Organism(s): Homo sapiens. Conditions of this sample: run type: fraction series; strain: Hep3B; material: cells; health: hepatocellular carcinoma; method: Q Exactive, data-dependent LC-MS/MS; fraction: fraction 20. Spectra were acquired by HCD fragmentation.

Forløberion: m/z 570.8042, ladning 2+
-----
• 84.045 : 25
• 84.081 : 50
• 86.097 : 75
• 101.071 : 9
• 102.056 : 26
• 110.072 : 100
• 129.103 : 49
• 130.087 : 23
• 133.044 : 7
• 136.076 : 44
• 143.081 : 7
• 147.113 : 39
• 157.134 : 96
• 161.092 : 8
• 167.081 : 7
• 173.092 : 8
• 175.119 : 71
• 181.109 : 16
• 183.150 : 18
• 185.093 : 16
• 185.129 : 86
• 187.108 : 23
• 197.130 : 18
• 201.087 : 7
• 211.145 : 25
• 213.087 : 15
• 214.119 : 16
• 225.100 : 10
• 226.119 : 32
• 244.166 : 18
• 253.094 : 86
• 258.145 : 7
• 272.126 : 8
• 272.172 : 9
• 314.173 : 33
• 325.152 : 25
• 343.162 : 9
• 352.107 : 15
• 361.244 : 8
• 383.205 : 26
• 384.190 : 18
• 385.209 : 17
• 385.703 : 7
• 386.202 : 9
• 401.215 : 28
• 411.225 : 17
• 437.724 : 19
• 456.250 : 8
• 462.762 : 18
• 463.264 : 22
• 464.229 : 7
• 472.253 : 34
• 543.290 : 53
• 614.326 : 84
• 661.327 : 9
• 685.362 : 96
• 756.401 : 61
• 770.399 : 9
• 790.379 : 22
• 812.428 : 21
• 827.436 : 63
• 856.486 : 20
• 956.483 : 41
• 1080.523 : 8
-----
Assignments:
y1 175.119
y3 401.215
y4 472.253
y5 543.290
y6 614.326
y7 685.362
y8 756.401
y9 827.436
y10 956.483
b2 185.129
b3 314.173
b4 385.209
b5 456.250
y3-H2O 383.205
y3-NH3 384.190
a2 157.134
int. AA 143.081
int. EA-CO 173.092
int. EA 201.087
int. AAA 214.119
int. EAA 272.126
int. EAAA 343.162
E-H2O immonium 84.045
L/I immonium 86.097
E immonium 102.056
Best hit: ALEAAAAAAPER (prob. 0.99)
Molecular formula: C48H81N15O17
Mass error: +0.3 ppm
Explained intensity: 54%
Protein: E3 ubiquitin-protein ligase ZNF598 (ZNF598, Q86UK7)
Position in protein: 13-24